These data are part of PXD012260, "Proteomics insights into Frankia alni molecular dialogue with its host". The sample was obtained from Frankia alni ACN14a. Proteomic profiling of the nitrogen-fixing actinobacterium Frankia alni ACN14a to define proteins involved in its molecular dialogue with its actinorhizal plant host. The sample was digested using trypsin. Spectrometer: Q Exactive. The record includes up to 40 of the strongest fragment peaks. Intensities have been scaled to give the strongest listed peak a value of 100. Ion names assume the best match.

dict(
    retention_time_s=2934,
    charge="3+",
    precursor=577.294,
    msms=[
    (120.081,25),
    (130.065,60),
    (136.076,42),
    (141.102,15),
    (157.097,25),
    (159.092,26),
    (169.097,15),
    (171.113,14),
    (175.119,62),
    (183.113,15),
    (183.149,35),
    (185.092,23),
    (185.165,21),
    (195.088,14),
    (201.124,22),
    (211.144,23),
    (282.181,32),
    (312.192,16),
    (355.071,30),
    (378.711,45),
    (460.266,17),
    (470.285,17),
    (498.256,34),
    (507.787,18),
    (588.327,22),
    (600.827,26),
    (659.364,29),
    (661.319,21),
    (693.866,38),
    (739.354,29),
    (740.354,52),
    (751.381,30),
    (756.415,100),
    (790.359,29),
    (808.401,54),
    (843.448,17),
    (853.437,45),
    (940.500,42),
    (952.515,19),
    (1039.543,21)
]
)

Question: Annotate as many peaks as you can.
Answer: 175.119 (y1), 460.266 (y3), 588.327 (y4), 659.364 (y5), 756.415 (y6), 378.711 (y6++), 843.448 (y7), 940.500 (y8), 211.144 (b2), 312.192 (b3), 498.256 (b5), 661.319 (b6), 790.359 (b7), 183.149 (a2), 141.102 (PA-CO internal), 157.097 (PS-CO internal), 169.097 (PA internal), 185.092 (PS internal), 136.076 (Imm-Y), 159.092 (Imm-W)

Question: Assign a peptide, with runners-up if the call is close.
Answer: PLTGEYEPSPAQWVR - 0.90